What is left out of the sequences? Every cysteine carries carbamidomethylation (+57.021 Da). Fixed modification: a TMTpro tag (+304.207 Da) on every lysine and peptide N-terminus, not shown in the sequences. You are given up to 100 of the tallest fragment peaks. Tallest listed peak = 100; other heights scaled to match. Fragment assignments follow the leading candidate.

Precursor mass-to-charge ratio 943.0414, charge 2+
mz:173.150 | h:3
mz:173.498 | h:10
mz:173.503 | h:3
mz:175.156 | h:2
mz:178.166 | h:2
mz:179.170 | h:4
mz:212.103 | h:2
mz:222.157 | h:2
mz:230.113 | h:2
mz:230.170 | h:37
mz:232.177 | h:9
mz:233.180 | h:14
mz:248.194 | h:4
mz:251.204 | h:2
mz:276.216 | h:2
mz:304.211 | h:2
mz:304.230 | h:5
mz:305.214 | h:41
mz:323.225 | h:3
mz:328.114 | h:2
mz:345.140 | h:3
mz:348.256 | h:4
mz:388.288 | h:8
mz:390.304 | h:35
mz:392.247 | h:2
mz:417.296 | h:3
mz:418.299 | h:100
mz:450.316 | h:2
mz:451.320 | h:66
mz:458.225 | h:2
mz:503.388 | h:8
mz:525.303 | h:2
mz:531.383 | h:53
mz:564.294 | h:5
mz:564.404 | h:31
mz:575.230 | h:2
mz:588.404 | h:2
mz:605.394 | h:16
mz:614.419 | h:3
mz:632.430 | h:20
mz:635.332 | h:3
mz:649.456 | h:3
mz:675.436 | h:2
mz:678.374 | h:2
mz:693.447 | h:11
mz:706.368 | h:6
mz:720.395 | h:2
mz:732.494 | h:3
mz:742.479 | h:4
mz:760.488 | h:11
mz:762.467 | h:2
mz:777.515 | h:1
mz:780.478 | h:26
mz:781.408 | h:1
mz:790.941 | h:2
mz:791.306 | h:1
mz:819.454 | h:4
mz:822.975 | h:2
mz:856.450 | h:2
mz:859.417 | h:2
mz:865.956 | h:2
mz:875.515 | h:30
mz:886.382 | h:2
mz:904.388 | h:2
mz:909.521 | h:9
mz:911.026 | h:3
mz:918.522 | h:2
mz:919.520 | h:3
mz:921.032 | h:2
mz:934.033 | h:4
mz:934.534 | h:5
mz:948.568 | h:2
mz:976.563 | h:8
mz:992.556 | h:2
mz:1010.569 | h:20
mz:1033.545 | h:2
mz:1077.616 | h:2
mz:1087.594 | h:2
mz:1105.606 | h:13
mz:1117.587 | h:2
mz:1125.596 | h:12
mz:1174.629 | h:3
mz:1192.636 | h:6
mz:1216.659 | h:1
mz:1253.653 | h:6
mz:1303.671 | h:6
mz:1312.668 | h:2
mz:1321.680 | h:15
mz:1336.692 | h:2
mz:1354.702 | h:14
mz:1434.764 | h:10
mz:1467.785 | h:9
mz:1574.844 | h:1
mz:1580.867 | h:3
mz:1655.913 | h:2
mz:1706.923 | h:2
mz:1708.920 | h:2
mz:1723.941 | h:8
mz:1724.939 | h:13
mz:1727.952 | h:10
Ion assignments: 451.320 (y1); 564.404 (y2); 693.447 (y3); 780.478 (y4); 909.521 (y5); 1010.569 (y6); 1125.596 (y7); 1253.653 (y8); 1354.702 (y9); 1467.785 (y10); 418.299 (b1); 531.383 (b2); 632.430 (b3); 760.488 (b4); 875.515 (b5); 976.563 (b6); 1105.606 (b7); 1192.636 (b8); 1321.680 (b9); 1434.764 (b10); 675.436 (y3-H2O); 762.467 (y4-H2O); 992.556 (y6-H2O); 1336.692 (y9-H2O); 614.419 (b3-H2O); 742.479 (b4-H2O); 1087.594 (b7-H2O); 1174.629 (b8-H2O); 1303.671 (b9-H2O); 390.304 (a1); 503.388 (a2); 732.494 (a4); 948.568 (a6); 1077.616 (a7); 934.033 (parent-H2O^2+); 934.534 (parent-NH3^2+); 212.103 (int(TQ-H2O)); 230.113 (int(TQ)); 345.140 (int(TQD)); 458.225 (int(ITQD)); 305.214 (tag ion)
Plausible peptides:
1. LITQDTESELK (confidence 99%)
Modifications: only the fixed ones; Elemental formula: C70[13C]14H143N15[15N]4O28; Calculated monoisotopic mass: 1884.0701 Da; Error: -1.0 ppm; Matched intensity: 71%

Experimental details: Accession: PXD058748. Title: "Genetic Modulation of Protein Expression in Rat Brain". Sampled organism(s): Rattus norvegicus. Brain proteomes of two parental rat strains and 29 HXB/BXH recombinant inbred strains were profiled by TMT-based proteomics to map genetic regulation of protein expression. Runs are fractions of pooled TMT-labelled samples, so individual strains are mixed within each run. Recorded for this sample: material: whole brain. Proteolysis: trypsin. Spectra from Orbitrap Fusion, fragmentation method HCD.